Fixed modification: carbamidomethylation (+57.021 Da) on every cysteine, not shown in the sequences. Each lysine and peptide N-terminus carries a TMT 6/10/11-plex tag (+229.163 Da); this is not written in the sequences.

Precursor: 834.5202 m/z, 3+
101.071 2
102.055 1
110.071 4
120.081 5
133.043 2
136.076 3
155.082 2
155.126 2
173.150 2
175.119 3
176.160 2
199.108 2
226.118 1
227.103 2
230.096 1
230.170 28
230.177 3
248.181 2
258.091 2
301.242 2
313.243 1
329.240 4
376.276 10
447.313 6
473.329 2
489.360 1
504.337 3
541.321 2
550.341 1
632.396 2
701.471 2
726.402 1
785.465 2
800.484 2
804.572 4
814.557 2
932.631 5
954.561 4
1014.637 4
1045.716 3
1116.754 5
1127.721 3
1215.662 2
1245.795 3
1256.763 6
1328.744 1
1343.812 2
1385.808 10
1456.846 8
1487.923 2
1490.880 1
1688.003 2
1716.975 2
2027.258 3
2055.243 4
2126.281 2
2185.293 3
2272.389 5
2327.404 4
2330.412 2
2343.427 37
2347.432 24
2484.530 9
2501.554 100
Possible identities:
* NKLAELEEALQKAK, 0.99
Monoisotopic mass: 2500.5400 Da
Precursor mass error: -0.5 ppm
Explained intensity: 58%
Bond coverage: 11 of 13
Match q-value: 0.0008
From protein: Keratin, type II cytoskeletal 5 (KRT5, P13647)
Residues: 430-443
Precursor neutral mass: 2500.539 Da
Explained peaks: 101.071 is immonium Q | 102.055 is immonium E | 230.170 is whole tag | 376.276 is y1 | 447.313 is y2 | 701.471 is b2 | 785.465 is b10^2+ | 804.572 is y3 | 814.557 is b3 | 932.631 is y4 | 1014.637 is b5 | 1045.716 is y5 | 1116.754 is y6 | 1127.721 is b6 | 1245.795 is y7 | 1256.763 is b7 | 1385.808 is b8 | 1456.846 is b9 | 1487.923 is y9 | 1688.003 is y11 | 2027.258 is a12 | 2055.243 is b12 | 2126.281 is b13 | 2501.554 is prec

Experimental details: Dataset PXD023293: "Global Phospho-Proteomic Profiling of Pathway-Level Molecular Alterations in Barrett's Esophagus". The material is from Homo sapiens. Experimental condition: material: esophageal biopsy; multiplexed: Barrett's esophagus, paired adjacent normal and non-Barrett's control biopsies. The proteins underwent trypsin digestion. Instrument for these spectra: Q Exactive HF-X. These are deconvoluted peaks, so an ion of higher charge, the precursor included, can appear at its 1+ m/z.